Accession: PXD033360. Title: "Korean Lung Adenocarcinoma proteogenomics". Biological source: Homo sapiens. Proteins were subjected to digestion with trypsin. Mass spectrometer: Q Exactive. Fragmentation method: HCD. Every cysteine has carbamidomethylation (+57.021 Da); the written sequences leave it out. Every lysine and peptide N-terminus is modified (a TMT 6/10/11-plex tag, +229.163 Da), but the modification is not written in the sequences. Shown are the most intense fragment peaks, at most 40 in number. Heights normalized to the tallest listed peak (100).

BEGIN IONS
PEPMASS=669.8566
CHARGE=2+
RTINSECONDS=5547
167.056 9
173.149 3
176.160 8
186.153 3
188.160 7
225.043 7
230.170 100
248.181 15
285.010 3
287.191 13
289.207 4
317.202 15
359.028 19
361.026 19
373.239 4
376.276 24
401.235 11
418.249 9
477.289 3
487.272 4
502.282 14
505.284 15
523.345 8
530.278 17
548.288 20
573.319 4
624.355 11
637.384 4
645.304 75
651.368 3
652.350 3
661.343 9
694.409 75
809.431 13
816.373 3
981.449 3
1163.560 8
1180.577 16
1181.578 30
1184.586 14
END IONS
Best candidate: GNEN[Deamidated]GNFK
Match confidence: 99%
Modifications: deamidation on N4
Formula: C52[13C]8H93N13[15N]2O19
Calculated monoisotopic mass: 1337.6981 Da
Matched intensity: 59%
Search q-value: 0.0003
Residues the ladder does not order: none
Ions assigned:
intact tag 230.170
b1 287.191
a2 373.239
y1 376.276
b2 401.235
a3 502.282
y2 523.345
b3 530.278
y3 637.384
b4 645.304
p-NH3 2+ 661.343
y4 694.409
y5 809.431
b6 816.373